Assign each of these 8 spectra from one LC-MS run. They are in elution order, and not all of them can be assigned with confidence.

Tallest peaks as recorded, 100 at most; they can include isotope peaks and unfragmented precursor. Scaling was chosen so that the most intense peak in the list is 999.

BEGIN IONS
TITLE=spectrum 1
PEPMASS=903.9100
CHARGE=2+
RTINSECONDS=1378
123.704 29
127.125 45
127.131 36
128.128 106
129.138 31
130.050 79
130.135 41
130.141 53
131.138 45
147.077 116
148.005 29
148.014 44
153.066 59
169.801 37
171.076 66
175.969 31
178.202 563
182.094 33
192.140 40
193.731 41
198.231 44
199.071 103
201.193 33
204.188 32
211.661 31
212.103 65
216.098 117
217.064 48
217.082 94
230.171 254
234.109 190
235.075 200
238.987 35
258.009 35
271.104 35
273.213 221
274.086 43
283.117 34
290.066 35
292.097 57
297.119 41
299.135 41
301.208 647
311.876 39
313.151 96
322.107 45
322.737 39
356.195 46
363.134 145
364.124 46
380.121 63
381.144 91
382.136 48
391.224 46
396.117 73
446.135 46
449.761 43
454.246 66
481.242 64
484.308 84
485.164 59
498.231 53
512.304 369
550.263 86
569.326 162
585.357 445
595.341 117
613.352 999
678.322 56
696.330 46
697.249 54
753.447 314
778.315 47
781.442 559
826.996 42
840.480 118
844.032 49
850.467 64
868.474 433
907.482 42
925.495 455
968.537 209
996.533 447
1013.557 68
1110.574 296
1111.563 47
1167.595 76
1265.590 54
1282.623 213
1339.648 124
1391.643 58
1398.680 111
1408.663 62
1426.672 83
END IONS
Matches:
#1 (tmt)-APNTPASGANGDGSM(ox)SQ, 99%
Chemical formula: C68[13C]4H116N21[15N]O30S
Measured neutral mass: 1805.805 Da
Fragment matches: y1 = 147.077, y2 = 234.109, y3 = 381.144, y7 = 697.249, b1 = 301.208, b3 = 512.304, b4 = 613.352, b6 = 781.442, b7 = 868.474, b8 = 925.495, b9 = 996.533, b10 = 1110.574, b11 = 1167.595, b12 = 1282.623, b13 = 1339.648, b14 = 1426.672, y2-H2O = 216.098, y2-NH3 = 217.082, y3-H2O = 363.134, b4-H2O = 595.341, b7-H2O = 850.467, b8-H2O = 907.482, b12-NH3 = 1265.590, b14-H2O = 1408.663, a1 = 273.213, a3 = 484.308, a4 = 585.357, a6 = 753.447, a7 = 840.480, a9 = 968.537, a14 = 1398.680, int(PN) = 212.103, int(SM(ox)-H2O) = 217.064, int(SM(ox)) = 235.075, int(GSM(ox)-H2O) = 274.086, int(GSM(ox)) = 292.097, int(PNT) = 313.151, int(SM(ox)S) = 322.107, int(PNTPA) = 481.242, int(PASGAN) = 498.231, cleaved tag = 230.171, reporter = 127.125, reporter = 127.131, reporter = 128.128, reporter = 129.138, reporter = 130.135, reporter = 130.141, reporter = 131.138

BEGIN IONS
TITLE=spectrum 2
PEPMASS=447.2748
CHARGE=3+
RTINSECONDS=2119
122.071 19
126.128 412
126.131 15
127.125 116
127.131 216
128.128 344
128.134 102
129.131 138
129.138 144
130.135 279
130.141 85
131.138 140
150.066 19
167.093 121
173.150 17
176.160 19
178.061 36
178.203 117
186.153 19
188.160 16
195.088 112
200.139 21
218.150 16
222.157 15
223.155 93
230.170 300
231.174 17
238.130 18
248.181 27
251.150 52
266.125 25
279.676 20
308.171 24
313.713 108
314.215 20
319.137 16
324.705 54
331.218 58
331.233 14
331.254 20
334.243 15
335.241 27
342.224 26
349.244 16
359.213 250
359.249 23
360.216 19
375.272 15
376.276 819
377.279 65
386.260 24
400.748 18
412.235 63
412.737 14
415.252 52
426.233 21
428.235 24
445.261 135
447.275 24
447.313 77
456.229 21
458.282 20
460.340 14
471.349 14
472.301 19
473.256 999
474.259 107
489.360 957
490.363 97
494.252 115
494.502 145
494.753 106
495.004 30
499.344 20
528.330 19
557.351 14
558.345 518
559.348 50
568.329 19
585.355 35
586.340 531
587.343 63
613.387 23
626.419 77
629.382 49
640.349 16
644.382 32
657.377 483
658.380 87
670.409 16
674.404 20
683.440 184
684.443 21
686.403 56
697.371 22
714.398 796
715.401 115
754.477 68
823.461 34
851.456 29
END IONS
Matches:
#1 (tmt)-ENIAGHLK(tmt), 99%
Chemical formula: C54[13C]8H104N14[15N]2O16
Measured neutral mass: 1338.803 Da
Fragment matches: y1 = 376.276, y2 = 489.360, y3 = 626.419, y3++ = 313.713, y4 = 683.440, y4++ = 342.224, y5 = 754.477, b1 = 359.213, b2 = 473.256, b3 = 586.340, b4 = 657.377, b5 = 714.398, b6 = 851.456, b6++ = 426.233, y1-NH3 = 359.249, y2-H2O = 471.349, b2-NH3 = 456.229, b3-H2O = 568.329, b4-NH3 = 640.349, b5-NH3 = 697.371, a1 = 331.218, a2 = 445.261, a3 = 558.345, a4 = 629.382, a5 = 686.403, a6 = 823.461, prec+++ = 447.275, prec++ = 670.409, int(GH-CO) = 167.093, int(GH) = 195.088, int(HL-CO) = 223.155, int(HL) = 251.150, int(AGH) = 266.125, int(GHL) = 308.171, cleaved tag = 230.170, reporter = 126.128, reporter = 126.131, reporter = 127.125, reporter = 127.131, reporter = 128.128, reporter = 128.134, reporter = 129.131, reporter = 129.138, reporter = 130.135, reporter = 130.141, reporter = 131.138, cleaved tag M+1 = 231.174, y3++ M+1 = 314.215, b1 M+1 = 360.216, y1 M+1 = 377.279, b2 M+1 = 474.259, y2 M+1 = 490.363, a3 M+1 = 559.348, b3 M+1 = 587.343, b4 M+1 = 658.380, y4 M+1 = 684.443, b5 M+1 = 715.401

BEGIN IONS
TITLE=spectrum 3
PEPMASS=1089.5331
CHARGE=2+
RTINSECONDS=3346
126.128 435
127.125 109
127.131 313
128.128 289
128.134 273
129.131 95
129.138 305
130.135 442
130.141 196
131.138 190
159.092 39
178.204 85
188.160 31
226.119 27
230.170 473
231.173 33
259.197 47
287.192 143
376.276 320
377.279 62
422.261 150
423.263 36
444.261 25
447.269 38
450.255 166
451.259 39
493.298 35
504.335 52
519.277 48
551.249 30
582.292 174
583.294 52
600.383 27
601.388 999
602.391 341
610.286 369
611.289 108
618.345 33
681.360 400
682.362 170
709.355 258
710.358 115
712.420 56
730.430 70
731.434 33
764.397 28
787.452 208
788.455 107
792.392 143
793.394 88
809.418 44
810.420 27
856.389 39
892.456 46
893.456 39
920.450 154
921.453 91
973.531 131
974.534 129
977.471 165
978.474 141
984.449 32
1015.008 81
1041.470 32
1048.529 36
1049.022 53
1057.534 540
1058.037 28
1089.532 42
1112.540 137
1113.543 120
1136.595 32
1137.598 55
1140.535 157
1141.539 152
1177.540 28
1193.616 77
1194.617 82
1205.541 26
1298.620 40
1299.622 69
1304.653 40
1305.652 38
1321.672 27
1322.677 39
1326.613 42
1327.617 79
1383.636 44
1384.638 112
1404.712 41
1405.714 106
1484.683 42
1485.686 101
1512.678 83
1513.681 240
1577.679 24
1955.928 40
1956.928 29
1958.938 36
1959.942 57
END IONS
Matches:
#1 (tmt)-GYC(cam)VM(ox)QGYWGEPQK(tmt) picked at isotope +1, 99%
Chemical formula: C92[13C]8H147N21[15N]2O27S2
Measured neutral mass: 2177.052 Da (M+1 peak)
Fragment matches: y1 = 376.276, y2 = 504.335, y3 = 601.388, y4 = 730.430, y5 = 787.452, y6 = 973.531, y7 = 1136.595, y8 = 1193.616, y9 = 1321.672, b1 = 287.192, b2 = 450.255, b3 = 610.286, b4 = 709.355, b5 = 856.389, b6 = 984.449, b7 = 1041.470, y4-H2O = 712.420, y9-NH3 = 1304.653, y10-CH4SO = 1404.712, b5-CH4SO = 792.392, b6-CH4SO = 920.450, b7-CH4SO = 977.471, b8-CH4SO = 1140.535, b9-CH4SO = 1326.613, b10-CH4SO = 1383.636, b11-CH4SO = 1512.678, a1 = 259.197, a2 = 422.261, a3 = 582.292, a4 = 681.360, int(PQ) = 226.119, immonium W = 159.092, cleaved tag = 230.170, reporter = 126.128, reporter = 127.125, reporter = 127.131, reporter = 128.128, reporter = 128.134, reporter = 129.131, reporter = 129.138, reporter = 130.135, reporter = 130.141, reporter = 131.138, cleaved tag M+1 = 231.173, y1 M+1 = 377.279, a2 M+1 = 423.263, b2 M+1 = 451.259, a3 M+1 = 583.294, y3 M+1 = 602.391, b3 M+1 = 611.289, a4 M+1 = 682.362, b4 M+1 = 710.358, y4 M+1 = 731.434, y5 M+1 = 788.455, b5-CH4SO M+1 = 793.394, b6-CH4SO M+1 = 921.453, y6 M+1 = 974.534, b7-CH4SO M+1 = 978.474, y7 M+1 = 1137.598, b8-CH4SO M+1 = 1141.539, y8 M+1 = 1194.617, y9-NH3 M+1 = 1305.652, y9 M+1 = 1322.677, b9-CH4SO M+1 = 1327.617, b10-CH4SO M+1 = 1384.638, y10-CH4SO M+1 = 1405.714, b11-CH4SO M+1 = 1513.681

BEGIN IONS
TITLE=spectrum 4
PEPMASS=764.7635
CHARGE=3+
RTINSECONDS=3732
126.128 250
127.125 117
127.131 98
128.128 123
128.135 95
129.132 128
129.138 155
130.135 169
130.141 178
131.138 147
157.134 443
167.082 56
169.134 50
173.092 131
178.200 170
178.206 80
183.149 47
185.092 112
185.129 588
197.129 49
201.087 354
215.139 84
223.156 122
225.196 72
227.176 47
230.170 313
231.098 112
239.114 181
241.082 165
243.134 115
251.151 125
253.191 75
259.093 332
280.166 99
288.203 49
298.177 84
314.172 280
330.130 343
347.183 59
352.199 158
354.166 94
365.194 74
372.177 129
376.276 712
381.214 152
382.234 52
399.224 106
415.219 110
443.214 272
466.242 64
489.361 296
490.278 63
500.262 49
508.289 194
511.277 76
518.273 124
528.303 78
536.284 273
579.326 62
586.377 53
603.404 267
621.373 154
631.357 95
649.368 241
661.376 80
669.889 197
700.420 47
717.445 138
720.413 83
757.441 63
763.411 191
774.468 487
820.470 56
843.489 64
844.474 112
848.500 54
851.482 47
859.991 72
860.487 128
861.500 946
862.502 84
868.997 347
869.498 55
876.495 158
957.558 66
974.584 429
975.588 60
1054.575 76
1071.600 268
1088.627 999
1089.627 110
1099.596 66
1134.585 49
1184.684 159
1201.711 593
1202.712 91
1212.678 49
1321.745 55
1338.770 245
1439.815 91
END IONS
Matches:
#1 LAEELPSLTHLNLSGNNLK(tmt), 99%
Chemical formula: C98[13C]4H171N26[15N]O32
Measured neutral mass: 2291.269 Da
Fragment matches: y1 = 376.276, y2 = 489.361, y3 = 603.404, y4 = 717.445, y5 = 774.468, y6 = 861.500, y7 = 974.584, y8 = 1088.627, y9 = 1201.711, y10 = 1338.770, y10++ = 669.889, y11 = 1439.815, y11++ = 720.413, y13++ = 820.470, y14++ = 868.997, y17++ = 1054.575, b2 = 185.129, b3 = 314.172, b4 = 443.214, y3-NH3 = 586.377, y4-NH3 = 700.420, y5-NH3 = 757.441, y6-H2O = 843.489, y6-NH3 = 844.474, y7-NH3 = 957.558, y8-NH3 = 1071.600, y9-NH3 = 1184.684, y10-NH3 = 1321.745, y10-NH3++ = 661.376, y14-H2O++ = 859.991, y14-NH3++ = 860.487, a2 = 157.134, a4 = 415.219, int(PS-H2O) = 167.082, int(AE-CO) = 173.092, int(PS) = 185.092, int(LT-H2O) = 197.129, int(AE) = 201.087, int(LT) = 215.139, int(HL-CO) = 223.156, int(EE-CO) = 231.098, int(TH) = 239.114, int(EE-H2O) = 241.082, int(EL) = 243.134, int(HL) = 251.151, int(EE) = 259.093, int(LPS-H2O) = 280.166, int(LPS) = 298.177, int(AEE) = 330.130, int(LTH) = 352.199, int(EEL-H2O) = 354.166, int(HLN) = 365.194, int(EEL) = 372.177, int(PSLT) = 399.224, int(THLN) = 466.242, int(PSLTH) = 536.284, int(PSLTHL) = 649.368, cleaved tag = 230.170, reporter = 126.128, reporter = 127.125, reporter = 127.131, reporter = 128.128, reporter = 128.135, reporter = 129.132, reporter = 129.138, reporter = 130.135, reporter = 130.141, reporter = 131.138, y6 M+1 = 862.502, y14++ M+1 = 869.498, y7 M+1 = 975.588, y8 M+1 = 1089.627, y9 M+1 = 1202.712

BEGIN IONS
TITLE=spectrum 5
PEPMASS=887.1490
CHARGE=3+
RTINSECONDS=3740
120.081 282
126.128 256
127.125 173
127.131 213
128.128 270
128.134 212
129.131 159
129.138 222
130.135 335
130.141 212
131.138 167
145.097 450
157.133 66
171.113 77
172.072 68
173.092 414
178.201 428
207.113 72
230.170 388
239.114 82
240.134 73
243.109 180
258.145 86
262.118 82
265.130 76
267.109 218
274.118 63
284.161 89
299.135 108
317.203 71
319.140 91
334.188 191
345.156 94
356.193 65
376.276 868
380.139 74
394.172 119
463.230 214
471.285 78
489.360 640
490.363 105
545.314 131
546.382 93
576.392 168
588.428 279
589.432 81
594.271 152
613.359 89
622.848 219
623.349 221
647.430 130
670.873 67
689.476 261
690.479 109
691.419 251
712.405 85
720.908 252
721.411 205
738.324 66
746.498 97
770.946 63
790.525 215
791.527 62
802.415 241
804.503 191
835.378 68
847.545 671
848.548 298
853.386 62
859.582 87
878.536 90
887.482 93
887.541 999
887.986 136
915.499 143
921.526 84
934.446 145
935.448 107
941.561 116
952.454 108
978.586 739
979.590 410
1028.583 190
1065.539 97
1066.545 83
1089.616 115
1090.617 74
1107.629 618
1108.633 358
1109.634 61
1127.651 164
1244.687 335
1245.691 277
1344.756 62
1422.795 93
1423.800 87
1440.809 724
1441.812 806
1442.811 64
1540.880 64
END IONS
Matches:
#1 TAIGSFNGALSTVPVHEMGTTVIK(tmt), 99%
Chemical formula: C115[13C]4H196N29[15N]O36S
Measured neutral mass: 2658.425 Da
Fragment matches: y1 = 376.276, y2 = 489.360, y3 = 588.428, y4 = 689.476, y5 = 790.525, y6 = 847.545, y7 = 978.586, y8 = 1107.629, y9 = 1244.687, y9++ = 622.848, y11 = 1440.809, y11++ = 720.908, b2 = 173.092, y8-H2O = 1089.616, y8-H2O++ = 545.314, y11-H2O = 1422.795, a2 = 145.097, int(IG) = 171.113, int(NG) = 172.072, int(HE-CO) = 239.114, int(IGS-H2O) = 240.134, int(NGA) = 243.109, int(IGS) = 258.145, int(FN) = 262.118, int(HE) = 267.109, int(FNG) = 319.140, int(PVH) = 334.188, int(NGAL) = 356.193, int(PVHE) = 463.230, int(PVHEM) = 594.271, immonium F = 120.081, cleaved tag = 230.170, reporter = 126.128, reporter = 127.125, reporter = 127.131, reporter = 128.128, reporter = 128.134, reporter = 129.131, reporter = 129.138, reporter = 130.135, reporter = 130.141, reporter = 131.138, y2 M+1 = 490.363, y3 M+1 = 589.432, y9++ M+1 = 623.349, y4 M+1 = 690.479, y11++ M+1 = 721.411, y5 M+1 = 791.527, y6 M+1 = 848.548, y7 M+1 = 979.590, y8-H2O M+1 = 1090.617, y8 M+1 = 1108.633, y8 M+2 = 1109.634, y9 M+1 = 1245.691, y11-H2O M+1 = 1423.800, y11 M+1 = 1441.812, y11 M+2 = 1442.811

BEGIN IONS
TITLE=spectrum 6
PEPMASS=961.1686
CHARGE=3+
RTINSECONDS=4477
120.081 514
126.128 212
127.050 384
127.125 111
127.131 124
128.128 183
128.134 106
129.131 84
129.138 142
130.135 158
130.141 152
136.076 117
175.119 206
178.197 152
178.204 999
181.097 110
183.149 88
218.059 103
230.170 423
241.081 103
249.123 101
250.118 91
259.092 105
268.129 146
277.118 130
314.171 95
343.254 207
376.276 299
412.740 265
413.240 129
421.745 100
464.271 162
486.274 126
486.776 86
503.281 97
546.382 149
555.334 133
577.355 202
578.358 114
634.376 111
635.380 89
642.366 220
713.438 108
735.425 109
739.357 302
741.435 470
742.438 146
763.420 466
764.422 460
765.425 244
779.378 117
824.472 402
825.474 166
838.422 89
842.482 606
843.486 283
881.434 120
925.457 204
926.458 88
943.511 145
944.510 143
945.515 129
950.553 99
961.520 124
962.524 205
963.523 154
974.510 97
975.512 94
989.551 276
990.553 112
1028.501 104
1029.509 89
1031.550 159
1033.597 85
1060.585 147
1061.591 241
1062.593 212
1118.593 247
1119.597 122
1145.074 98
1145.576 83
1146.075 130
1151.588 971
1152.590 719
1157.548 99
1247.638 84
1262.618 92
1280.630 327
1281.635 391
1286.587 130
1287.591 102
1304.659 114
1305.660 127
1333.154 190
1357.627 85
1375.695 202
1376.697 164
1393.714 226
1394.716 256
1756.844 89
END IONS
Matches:
#1 (tmt)-LPDSVTFEEGALIEP(ox)LSVGIYAC(cam)R, 75%
#2 something unlisted, 25%
Measured neutral mass: 2880.484 Da
Fragment matches: y1 = 175.119, y6 = 739.357, y7 = 838.422, y8 = 925.457, y10 = 1151.588, y11 = 1280.630, y12 = 1393.714, b1 = 343.254, b3 = 555.334, b4 = 642.366, b5 = 741.435, b6 = 842.482, b7 = 989.551, b8 = 1118.593, b9 = 1247.638, b10 = 1304.659, b11 = 1375.695, y11-H2O = 1262.618, b6-H2O = 824.472, a5 = 713.438, int(EE-H2O) = 241.081, int(TF) = 249.123, int(EE) = 259.092, int(FE) = 277.118, int(P(ox)LS) = 314.171, int(P(ox)LSV) = 413.240, immonium F = 120.081, immonium Y = 136.076, cleaved tag = 230.170, reporter = 126.128, reporter = 127.125, reporter = 127.131, reporter = 128.128, reporter = 128.134, reporter = 129.131, reporter = 129.138, reporter = 130.135, reporter = 130.141, b5 M+1 = 742.438, b6-H2O M+1 = 825.474, b6 M+1 = 843.486, y8 M+1 = 926.458, b7 M+1 = 990.553, b8 M+1 = 1119.597, y10 M+1 = 1152.590, y11 M+1 = 1281.635, b10 M+1 = 1305.660, b11 M+1 = 1376.697, y12 M+1 = 1394.716

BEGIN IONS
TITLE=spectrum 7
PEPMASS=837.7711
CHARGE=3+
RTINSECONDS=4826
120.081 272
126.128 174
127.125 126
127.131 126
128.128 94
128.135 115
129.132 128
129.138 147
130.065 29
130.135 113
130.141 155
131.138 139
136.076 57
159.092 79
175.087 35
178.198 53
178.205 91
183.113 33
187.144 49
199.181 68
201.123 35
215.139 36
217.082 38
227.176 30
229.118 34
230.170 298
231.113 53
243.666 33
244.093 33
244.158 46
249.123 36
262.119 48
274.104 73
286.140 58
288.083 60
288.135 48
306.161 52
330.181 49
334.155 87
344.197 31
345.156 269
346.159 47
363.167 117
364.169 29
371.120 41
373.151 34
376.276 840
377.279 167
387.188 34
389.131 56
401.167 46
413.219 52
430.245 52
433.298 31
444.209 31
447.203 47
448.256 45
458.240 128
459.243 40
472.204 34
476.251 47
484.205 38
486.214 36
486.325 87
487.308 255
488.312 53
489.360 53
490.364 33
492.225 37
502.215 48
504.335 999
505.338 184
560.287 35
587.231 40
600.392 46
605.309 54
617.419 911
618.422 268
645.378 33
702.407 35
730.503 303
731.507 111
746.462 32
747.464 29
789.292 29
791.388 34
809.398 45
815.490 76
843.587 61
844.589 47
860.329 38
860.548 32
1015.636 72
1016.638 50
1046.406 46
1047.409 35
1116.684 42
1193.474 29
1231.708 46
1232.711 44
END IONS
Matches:
#1 GGFTIFWADDGLDTGDLLLQK(tmt), 99%
Chemical formula: C113[13C]4H176N25[15N]O35
Measured neutral mass: 2510.291 Da
Fragment matches: y1 = 376.276, y2 = 504.335, y3 = 617.419, y4 = 730.503, y5 = 843.587, y7 = 1015.636, y8 = 1116.684, y9 = 1231.708, b3 = 262.119, b4 = 363.167, b5 = 476.251, b7 = 809.398, y2-H2O = 486.325, y2-NH3 = 487.308, y2-NH3++ = 244.158, y3-NH3 = 600.392, b4-H2O = 345.156, b5-H2O = 458.240, b6-H2O = 605.309, b7-H2O = 791.388, a5 = 448.256, int(TI-CO) = 187.144, int(LL-CO) = 199.181, int(LD-CO) = 201.123, int(TI) = 215.139, int(DT) = 217.082, int(LL) = 227.176, int(LD) = 229.118, int(FT-H2O) = 231.113, int(FT) = 249.123, int(DTG) = 274.104, int(DGL) = 286.140, int(DDG) = 288.083, int(FW-CO) = 306.161, int(FW) = 334.155, int(WAD) = 373.151, int(GLDT) = 387.188, int(DTGD) = 389.131, int(DDGL) = 401.167, immonium F = 120.081, immonium W = 159.092, cleaved tag = 230.170, reporter = 126.128, reporter = 127.125, reporter = 127.131, reporter = 128.128, reporter = 128.135, reporter = 129.132, reporter = 129.138, reporter = 130.135, reporter = 130.141, reporter = 131.138, b4-H2O M+1 = 346.159, b4 M+1 = 364.169, y1 M+1 = 377.279, b5-H2O M+1 = 459.243, y2-NH3 M+1 = 488.312, y2 M+1 = 505.338, y3 M+1 = 618.422, y4 M+1 = 731.507, y5 M+1 = 844.589, y7 M+1 = 1016.638, y9 M+1 = 1232.711

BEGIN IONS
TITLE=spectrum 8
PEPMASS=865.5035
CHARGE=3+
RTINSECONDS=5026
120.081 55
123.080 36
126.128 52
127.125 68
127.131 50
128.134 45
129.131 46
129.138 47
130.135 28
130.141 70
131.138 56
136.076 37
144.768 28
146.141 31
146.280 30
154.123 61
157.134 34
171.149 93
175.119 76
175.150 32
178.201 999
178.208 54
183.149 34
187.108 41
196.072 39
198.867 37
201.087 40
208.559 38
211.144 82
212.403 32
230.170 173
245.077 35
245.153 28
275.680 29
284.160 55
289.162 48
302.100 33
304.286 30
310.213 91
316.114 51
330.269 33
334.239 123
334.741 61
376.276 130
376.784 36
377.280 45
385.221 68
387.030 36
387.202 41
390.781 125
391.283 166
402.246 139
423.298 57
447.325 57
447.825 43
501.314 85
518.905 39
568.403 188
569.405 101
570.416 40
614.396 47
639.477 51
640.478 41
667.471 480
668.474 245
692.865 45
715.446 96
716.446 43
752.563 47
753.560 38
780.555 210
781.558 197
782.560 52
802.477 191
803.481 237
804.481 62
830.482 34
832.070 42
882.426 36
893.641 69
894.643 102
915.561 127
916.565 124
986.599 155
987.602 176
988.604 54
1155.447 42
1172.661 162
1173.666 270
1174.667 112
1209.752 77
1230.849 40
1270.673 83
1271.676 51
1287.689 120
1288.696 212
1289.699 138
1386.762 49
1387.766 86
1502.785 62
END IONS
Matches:
#1 K(tmt)PLVIIAEDVDGEALSTLVLNR, 85%
#2 (tmt)-KPLVIIAEDVDGEALSTLVLNR, 10%
The site of the modification is ambiguous.
Chemical formula: C113[13C]4H201N28[15N]O36
Measured neutral mass: 2593.489 Da
Fragment matches for the first candidate: y1 = 175.119, y2 = 289.162, y3 = 402.246, y4 = 501.314, y5 = 614.396, y6 = 715.446, y7 = 802.477, y8 = 915.561, y9 = 986.599, y11 = 1172.661, y12 = 1287.689, y13 = 1386.762, b3 = 568.403, b4 = 667.471, b4++ = 334.239, b5 = 780.555, b5++ = 390.781, b6 = 893.641, b6++ = 447.325, y3-NH3 = 385.221, y12-NH3 = 1270.673, a1 = 330.269, a4 = 639.477, a5 = 752.563, int(DGE) = 302.100, int(PLV) = 310.213, int(AED) = 316.114, int(PLVI) = 423.298, cleaved tag = 230.170, reporter = 126.128, reporter = 127.125, reporter = 127.131, reporter = 128.134, reporter = 129.131, reporter = 129.138, reporter = 130.135, reporter = 130.141, reporter = 131.138, b4++ M+1 = 334.741, b6++ M+1 = 447.825, b3 M+1 = 569.405, a4 M+1 = 640.478, b4 M+1 = 668.474, y6 M+1 = 716.446, a5 M+1 = 753.560, b5 M+1 = 781.558, b5 M+2 = 782.560, y8 M+1 = 916.565, y9 M+1 = 987.602, y9 M+2 = 988.604, y12-NH3 M+1 = 1271.676

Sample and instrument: Source organism: Mus musculus. Sample details: run type: fraction series; material: liver; genotype: Hlcs floxed; time: 24 h fasted; tmt mix: eGFP-injected control and iCre-injected Hlcs liver knockout; fraction: 4. The digest was prepared with trypsin. These are HCD spectra acquired on Orbitrap Fusion Lumos.